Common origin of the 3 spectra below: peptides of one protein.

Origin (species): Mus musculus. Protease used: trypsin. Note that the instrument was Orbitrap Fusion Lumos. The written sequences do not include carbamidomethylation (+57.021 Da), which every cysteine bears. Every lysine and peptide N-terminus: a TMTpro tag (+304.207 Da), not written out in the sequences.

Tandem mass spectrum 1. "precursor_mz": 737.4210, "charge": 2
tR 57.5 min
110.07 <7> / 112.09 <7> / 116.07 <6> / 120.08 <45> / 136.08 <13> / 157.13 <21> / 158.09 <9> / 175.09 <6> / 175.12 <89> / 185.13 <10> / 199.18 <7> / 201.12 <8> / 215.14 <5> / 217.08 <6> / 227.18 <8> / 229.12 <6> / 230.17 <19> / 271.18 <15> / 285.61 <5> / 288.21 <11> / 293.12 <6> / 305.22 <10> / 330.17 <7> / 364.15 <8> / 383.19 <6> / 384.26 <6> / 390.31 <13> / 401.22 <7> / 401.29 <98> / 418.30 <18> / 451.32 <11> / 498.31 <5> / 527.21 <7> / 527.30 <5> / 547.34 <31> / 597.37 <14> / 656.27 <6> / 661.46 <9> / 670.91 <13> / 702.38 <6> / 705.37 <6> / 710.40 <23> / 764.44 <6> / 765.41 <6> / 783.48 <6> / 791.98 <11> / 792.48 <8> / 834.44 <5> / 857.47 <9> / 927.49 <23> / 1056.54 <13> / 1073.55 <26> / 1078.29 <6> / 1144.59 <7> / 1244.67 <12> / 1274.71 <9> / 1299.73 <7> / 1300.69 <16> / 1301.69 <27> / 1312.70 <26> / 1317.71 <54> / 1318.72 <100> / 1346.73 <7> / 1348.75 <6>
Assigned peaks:
imm. R-17 112.09
imm. F 120.08
imm. Y 136.08
y1-17 158.09
y1 175.12
internal-IL-28 199.18
internal-DI-28 201.12
internal-TD 217.08
internal-IL 227.18
internal-DI 229.12
y2-17 271.18
y2 288.21
internal-EY 293.12
tag ion 305.22
internal-TDI 330.17
internal-FTD 364.15
y3-17 384.26
a1 390.31
y3 401.29
b1 418.30
b2 547.34
b3 710.40
y6 764.44
b4 857.47
y7 927.49
y8 1056.54
b6 1073.55
b8 1299.73
Match: LEYFTDILR (confidence 0.99)

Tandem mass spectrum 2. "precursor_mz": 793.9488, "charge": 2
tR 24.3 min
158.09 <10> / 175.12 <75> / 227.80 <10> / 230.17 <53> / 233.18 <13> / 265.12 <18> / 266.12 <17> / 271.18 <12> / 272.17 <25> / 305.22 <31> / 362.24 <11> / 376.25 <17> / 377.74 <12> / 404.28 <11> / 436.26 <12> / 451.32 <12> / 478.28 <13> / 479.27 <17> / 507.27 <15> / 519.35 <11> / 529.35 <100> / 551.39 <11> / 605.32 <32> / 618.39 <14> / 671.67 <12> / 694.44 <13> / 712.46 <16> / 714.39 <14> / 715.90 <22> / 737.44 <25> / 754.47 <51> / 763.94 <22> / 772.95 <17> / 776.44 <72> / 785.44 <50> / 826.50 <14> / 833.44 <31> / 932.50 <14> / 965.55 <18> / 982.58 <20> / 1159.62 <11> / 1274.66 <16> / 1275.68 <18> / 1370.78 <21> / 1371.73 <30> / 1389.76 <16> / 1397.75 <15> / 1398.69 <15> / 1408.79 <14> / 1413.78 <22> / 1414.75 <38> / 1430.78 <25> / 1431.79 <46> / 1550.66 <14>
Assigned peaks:
y1-17 158.09
y1 175.12
y2 272.17
tag ion 305.22
b1 362.24
y6^2+ 377.74
b3 605.32
y6-17 737.44
y6 754.47
precursor-17^2+ 785.44
b5 833.44
b6 932.50
y8-17 965.55
y8 982.58
b8 1159.62
Match: GQDLDVVQRPR (confidence 0.90)

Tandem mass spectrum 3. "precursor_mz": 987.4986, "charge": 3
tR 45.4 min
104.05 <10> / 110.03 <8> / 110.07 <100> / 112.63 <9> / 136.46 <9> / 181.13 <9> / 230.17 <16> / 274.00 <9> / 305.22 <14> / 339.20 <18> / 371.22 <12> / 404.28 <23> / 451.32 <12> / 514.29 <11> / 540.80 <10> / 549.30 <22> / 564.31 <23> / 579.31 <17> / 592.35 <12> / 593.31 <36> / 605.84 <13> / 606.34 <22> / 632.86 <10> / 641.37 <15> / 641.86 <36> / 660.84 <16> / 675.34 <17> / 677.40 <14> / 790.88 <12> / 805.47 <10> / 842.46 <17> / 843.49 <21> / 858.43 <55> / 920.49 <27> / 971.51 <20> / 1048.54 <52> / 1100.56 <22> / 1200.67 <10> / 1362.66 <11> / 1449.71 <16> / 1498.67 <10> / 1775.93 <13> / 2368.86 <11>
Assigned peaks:
imm. H 110.07
tag ion 305.22
b1 404.28
b2 564.31
b7^2+ 593.31
b3 677.40
b10-18^2+ 790.88
b4 805.47
y8 858.43
b5 920.49
y9 971.51
b6 1048.54
y10 1100.56
y13 1449.71
Match: VCLQDQHYYSYVELPLACQGGR (confidence 0.90)

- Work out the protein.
  Plexin-B1 (Plxnb1, Q8CJH3).